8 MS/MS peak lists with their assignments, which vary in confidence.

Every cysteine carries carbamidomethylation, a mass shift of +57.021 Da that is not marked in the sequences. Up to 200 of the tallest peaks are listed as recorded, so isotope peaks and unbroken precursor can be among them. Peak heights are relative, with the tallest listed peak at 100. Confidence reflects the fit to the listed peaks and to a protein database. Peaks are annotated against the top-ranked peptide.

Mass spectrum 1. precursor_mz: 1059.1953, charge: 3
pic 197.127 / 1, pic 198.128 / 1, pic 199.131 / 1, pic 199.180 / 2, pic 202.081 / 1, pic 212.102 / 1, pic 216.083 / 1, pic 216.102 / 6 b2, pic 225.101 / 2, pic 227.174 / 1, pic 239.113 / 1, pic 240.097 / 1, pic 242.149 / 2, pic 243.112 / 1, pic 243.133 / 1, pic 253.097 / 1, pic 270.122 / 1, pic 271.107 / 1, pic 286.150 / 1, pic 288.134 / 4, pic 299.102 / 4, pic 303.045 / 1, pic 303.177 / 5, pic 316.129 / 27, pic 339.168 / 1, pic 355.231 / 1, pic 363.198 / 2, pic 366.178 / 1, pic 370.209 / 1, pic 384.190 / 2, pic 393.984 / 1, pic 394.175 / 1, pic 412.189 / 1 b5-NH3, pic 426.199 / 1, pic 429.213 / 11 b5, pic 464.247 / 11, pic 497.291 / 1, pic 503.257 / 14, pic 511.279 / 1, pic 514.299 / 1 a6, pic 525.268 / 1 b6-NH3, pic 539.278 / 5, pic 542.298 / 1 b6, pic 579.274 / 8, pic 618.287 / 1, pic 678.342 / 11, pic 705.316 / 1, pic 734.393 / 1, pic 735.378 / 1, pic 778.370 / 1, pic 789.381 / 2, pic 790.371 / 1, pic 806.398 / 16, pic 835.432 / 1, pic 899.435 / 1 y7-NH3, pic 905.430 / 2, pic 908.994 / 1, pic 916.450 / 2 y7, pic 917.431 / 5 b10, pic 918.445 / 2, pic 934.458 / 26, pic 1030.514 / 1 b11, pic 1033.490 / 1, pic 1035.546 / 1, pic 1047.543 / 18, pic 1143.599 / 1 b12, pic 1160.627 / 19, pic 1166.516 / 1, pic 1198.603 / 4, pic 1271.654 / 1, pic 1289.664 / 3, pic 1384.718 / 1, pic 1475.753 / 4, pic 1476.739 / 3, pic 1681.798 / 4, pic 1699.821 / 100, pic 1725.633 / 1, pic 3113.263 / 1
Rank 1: NTGGVLGASCILECKVAGSSPISVAWFHEK isolated at M+1 (0.55)
Neutral mass: 3174.564 Da (M+1 peak)

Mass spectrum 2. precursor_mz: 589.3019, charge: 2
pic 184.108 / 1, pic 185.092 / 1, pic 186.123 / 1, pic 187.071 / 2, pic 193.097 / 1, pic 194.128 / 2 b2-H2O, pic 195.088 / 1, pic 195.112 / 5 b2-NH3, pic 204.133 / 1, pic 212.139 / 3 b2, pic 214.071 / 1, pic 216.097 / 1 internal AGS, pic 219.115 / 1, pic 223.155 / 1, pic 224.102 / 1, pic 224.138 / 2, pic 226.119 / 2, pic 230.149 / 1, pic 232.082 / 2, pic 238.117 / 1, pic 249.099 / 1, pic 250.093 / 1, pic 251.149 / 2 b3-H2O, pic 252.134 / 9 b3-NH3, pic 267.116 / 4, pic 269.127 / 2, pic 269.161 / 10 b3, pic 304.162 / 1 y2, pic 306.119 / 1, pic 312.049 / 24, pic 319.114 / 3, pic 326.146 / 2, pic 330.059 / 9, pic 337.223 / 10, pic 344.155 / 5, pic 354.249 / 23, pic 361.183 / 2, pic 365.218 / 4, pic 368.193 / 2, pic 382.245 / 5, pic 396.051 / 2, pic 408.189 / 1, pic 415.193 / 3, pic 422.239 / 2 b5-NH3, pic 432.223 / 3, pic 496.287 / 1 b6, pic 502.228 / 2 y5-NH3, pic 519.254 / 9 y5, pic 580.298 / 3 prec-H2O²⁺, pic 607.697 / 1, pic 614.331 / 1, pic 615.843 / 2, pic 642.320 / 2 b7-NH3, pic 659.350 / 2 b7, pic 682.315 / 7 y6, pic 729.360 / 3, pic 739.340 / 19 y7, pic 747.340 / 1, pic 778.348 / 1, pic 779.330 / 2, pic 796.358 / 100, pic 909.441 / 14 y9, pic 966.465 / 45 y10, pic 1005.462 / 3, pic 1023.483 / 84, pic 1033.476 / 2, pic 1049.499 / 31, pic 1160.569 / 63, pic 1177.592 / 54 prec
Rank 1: [Delta:H(2)C(2)]-GKGAVGYAGSER (0.35) / [Delta:H(2)C(2)]-GKGAVGAYGSER (0.05)
The order of two neighbouring residues is in doubt.
Neutral mass: 1176.589 Da

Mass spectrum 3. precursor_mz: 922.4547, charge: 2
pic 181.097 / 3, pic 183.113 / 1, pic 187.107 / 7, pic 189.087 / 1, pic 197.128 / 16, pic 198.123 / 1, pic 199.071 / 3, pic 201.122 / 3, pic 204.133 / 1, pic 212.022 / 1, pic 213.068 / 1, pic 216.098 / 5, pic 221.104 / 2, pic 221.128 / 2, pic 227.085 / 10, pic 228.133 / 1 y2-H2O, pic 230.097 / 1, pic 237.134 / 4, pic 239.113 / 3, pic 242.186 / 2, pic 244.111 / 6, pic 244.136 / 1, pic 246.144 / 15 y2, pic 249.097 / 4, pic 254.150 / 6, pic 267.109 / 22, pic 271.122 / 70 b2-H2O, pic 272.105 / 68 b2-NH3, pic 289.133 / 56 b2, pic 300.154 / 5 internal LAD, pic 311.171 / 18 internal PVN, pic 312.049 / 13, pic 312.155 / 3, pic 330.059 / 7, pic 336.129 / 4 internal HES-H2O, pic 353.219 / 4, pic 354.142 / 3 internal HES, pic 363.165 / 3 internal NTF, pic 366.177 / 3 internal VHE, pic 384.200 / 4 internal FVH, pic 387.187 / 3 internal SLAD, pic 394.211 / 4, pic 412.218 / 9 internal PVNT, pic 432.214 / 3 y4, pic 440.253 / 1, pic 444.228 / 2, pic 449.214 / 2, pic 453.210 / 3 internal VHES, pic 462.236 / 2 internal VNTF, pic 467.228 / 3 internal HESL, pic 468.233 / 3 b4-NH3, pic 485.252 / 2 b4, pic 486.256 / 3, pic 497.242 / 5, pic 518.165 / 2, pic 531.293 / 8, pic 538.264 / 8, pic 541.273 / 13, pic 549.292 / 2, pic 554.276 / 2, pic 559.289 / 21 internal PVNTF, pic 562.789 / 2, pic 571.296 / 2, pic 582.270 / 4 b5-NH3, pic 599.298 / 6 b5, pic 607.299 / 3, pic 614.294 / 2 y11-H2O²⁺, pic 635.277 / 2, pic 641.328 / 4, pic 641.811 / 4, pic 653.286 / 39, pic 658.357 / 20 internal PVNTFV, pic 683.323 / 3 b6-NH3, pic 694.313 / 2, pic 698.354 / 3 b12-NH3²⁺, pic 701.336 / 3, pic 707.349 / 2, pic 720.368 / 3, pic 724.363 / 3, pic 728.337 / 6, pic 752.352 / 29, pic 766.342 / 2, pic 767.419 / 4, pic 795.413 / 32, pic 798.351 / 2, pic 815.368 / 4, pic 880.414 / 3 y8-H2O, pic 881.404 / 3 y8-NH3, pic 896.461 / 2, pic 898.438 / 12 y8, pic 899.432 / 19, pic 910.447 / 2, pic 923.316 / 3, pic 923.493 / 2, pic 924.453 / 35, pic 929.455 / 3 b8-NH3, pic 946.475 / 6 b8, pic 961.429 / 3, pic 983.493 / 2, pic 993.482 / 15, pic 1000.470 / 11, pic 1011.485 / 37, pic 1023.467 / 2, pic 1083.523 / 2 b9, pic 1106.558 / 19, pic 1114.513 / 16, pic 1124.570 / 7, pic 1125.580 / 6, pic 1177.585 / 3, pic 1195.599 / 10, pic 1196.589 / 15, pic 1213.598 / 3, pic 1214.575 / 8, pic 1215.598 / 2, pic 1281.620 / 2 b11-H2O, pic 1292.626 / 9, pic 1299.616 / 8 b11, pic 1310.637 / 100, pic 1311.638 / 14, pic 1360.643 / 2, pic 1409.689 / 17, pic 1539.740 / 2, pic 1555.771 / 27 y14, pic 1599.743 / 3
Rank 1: CKPVNTFVHESLADVQ (0.65)
Neutral mass: 1842.895 Da

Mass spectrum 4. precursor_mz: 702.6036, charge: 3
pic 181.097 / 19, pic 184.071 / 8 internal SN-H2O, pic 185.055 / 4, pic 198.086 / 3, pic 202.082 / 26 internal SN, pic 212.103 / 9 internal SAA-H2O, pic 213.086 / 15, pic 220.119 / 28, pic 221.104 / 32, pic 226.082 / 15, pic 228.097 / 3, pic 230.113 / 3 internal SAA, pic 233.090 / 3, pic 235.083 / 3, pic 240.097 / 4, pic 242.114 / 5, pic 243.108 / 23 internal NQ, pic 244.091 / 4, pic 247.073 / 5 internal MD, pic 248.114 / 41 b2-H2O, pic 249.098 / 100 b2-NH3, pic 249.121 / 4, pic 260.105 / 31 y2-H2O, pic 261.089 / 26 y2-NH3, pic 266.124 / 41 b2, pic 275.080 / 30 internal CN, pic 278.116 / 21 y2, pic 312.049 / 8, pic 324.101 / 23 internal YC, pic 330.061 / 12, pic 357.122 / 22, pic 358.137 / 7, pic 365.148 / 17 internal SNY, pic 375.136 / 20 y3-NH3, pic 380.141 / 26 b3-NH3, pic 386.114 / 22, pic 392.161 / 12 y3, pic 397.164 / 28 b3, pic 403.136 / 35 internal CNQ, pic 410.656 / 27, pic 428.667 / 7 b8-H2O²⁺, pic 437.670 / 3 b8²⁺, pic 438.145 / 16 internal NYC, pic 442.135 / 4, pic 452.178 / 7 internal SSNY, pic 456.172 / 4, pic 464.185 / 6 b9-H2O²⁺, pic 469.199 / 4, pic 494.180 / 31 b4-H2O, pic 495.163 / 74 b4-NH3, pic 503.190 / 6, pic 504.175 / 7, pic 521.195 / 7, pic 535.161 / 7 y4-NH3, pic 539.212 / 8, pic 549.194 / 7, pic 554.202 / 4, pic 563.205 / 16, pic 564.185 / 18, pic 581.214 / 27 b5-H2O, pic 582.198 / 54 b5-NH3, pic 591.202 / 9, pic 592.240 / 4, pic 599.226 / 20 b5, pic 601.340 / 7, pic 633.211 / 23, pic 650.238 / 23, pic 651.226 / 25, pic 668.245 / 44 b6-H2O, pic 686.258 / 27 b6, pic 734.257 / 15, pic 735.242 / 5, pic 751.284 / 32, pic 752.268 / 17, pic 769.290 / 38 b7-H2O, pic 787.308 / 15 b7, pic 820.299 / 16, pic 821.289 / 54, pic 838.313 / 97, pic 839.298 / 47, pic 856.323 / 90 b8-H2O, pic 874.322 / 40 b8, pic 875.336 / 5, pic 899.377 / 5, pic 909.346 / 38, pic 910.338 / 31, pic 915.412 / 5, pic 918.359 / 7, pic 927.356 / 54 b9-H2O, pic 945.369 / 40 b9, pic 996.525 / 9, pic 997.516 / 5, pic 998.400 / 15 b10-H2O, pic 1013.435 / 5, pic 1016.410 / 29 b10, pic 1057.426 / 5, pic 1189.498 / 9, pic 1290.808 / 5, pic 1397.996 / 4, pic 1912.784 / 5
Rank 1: QHMDSSTSAASSSNYCNQM (0.99)
Calculated monoisotopic mass: 2104.7885 Da
Explained intensity: 58%
Neutral mass: 2104.789 Da

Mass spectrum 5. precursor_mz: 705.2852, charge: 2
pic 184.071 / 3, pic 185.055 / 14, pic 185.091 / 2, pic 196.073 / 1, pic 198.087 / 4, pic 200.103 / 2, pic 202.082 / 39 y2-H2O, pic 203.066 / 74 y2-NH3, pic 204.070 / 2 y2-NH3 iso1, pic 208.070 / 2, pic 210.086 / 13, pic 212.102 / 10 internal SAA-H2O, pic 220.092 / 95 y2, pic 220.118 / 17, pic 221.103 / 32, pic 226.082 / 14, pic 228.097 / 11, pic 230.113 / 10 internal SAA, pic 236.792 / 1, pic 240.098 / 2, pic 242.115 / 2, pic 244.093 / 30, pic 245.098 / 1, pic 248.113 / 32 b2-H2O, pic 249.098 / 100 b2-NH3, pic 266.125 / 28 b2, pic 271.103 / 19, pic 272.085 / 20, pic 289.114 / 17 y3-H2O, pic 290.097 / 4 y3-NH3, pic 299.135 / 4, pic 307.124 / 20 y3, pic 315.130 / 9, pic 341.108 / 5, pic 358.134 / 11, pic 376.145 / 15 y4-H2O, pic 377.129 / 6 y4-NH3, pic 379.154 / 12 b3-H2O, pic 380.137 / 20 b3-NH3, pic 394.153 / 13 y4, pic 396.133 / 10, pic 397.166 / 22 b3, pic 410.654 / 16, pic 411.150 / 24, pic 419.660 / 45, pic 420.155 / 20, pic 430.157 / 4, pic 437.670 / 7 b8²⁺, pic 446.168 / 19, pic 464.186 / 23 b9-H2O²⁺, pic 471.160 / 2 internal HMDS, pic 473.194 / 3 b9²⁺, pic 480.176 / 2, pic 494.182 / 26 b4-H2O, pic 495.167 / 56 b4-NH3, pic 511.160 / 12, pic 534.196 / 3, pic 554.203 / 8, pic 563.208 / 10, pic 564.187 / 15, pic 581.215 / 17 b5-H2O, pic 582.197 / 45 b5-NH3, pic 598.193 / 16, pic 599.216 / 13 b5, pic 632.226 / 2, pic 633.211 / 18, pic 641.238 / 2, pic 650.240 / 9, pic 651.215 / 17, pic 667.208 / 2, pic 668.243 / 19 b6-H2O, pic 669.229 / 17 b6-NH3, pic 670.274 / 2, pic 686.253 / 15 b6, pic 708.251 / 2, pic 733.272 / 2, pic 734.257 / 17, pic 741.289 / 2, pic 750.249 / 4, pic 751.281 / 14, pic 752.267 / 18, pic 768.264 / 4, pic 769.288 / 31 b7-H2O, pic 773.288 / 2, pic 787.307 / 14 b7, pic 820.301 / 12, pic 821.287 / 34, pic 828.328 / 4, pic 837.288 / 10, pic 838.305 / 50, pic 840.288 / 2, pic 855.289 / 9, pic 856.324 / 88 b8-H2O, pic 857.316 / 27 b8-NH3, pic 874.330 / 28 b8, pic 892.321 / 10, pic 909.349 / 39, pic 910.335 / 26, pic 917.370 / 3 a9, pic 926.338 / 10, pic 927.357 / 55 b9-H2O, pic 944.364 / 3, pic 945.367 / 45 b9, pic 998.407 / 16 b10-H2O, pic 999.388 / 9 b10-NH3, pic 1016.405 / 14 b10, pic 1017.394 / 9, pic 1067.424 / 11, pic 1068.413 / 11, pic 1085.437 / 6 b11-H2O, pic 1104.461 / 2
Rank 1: QHMDSSTSAASSSN (0.99)
Calculated monoisotopic mass: 1408.5525 Da
Explained intensity: 58%
Neutral mass: 1408.556 Da

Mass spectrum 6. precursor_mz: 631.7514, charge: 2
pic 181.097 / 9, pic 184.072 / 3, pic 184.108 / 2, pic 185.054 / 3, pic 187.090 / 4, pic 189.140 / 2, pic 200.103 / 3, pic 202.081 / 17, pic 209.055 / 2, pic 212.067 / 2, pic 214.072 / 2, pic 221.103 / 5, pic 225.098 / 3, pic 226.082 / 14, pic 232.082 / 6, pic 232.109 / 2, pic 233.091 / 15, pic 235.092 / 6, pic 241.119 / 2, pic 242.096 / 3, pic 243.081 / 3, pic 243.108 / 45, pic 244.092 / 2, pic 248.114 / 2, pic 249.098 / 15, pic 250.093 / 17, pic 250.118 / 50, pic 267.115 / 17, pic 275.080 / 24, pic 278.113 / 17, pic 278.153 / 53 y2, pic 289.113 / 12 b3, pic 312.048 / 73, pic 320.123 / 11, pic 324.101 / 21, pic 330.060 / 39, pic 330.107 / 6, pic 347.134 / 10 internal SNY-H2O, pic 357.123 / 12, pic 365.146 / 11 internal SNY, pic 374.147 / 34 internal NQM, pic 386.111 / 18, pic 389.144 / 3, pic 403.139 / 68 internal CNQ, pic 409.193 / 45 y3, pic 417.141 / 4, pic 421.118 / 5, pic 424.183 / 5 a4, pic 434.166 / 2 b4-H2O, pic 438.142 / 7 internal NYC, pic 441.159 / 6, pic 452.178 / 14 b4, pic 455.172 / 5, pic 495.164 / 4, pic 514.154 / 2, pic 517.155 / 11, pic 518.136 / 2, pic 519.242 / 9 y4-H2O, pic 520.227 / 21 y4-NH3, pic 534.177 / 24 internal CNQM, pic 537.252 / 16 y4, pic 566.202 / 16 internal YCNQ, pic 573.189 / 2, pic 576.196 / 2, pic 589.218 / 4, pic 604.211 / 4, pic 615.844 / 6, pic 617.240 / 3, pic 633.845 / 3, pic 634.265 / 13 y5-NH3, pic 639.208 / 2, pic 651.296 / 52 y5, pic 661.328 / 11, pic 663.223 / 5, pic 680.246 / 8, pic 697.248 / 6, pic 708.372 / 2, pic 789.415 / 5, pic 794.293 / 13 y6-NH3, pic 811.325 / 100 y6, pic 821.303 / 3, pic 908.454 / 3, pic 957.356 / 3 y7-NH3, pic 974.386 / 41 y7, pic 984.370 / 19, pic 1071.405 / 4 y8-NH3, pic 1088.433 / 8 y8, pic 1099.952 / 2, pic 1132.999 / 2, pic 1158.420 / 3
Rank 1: SSNYCNQMMK (0.99)
Calculated monoisotopic mass: 1261.4890 Da
Explained intensity: 49%
Neutral mass: 1261.488 Da

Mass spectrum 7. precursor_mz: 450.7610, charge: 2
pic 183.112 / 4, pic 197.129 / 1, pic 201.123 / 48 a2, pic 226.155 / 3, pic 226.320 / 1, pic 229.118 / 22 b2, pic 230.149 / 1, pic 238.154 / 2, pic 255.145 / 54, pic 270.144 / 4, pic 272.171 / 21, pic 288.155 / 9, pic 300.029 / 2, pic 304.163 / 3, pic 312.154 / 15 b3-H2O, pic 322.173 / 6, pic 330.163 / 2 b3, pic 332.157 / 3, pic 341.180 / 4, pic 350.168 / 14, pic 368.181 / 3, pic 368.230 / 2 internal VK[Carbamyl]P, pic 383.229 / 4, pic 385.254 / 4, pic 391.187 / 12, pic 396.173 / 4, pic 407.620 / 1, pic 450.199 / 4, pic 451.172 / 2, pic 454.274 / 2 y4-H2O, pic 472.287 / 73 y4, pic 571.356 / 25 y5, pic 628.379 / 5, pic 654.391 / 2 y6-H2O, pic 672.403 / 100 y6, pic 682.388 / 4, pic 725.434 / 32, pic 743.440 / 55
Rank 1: VETVK[Carbamyl]PGK (0.30) / VETVKPGK[Carbamyl] (0.05)
The doubt is over which residue is modified.
Neutral mass: 899.507 Da

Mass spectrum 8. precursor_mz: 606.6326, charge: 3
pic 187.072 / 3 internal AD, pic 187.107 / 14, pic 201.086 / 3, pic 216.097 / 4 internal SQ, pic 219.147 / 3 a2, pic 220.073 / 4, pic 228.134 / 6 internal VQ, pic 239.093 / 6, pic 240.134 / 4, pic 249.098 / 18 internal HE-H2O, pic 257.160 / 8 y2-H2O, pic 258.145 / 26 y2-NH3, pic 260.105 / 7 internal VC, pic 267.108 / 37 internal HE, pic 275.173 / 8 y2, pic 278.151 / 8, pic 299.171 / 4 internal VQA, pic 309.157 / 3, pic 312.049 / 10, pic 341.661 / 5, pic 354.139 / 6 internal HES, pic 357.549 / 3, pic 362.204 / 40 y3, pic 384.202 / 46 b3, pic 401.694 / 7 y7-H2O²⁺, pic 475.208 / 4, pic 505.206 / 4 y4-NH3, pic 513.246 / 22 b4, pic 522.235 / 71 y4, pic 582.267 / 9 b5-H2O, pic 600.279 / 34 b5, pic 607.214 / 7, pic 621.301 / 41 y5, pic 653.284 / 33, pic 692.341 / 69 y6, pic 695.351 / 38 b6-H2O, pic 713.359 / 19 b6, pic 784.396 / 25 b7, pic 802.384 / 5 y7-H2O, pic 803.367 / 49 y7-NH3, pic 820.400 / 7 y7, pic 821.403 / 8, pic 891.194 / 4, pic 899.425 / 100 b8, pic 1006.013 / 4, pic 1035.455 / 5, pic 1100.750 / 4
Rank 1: FVHESLADVQAVCSQK (0.99)
Calculated monoisotopic mass: 1816.8778 Da
Explained intensity: 85%
Neutral mass: 1816.876 Da

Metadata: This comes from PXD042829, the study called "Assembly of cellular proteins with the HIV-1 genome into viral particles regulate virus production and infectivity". The sample analysed here came from Homo sapiens. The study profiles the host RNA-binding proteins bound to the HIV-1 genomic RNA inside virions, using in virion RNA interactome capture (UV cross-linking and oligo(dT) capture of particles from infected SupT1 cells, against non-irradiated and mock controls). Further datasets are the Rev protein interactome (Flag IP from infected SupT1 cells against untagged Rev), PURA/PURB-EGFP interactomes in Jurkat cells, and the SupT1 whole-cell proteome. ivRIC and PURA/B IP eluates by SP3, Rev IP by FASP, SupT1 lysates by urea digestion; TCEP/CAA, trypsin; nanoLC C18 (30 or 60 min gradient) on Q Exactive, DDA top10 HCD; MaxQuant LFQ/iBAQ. The digestion used trypsin. Measurements were performed with Q Exactive as the instrument. Peaks come from MaxQuant's processed lists, in which most multiply charged fragments are given as 1+.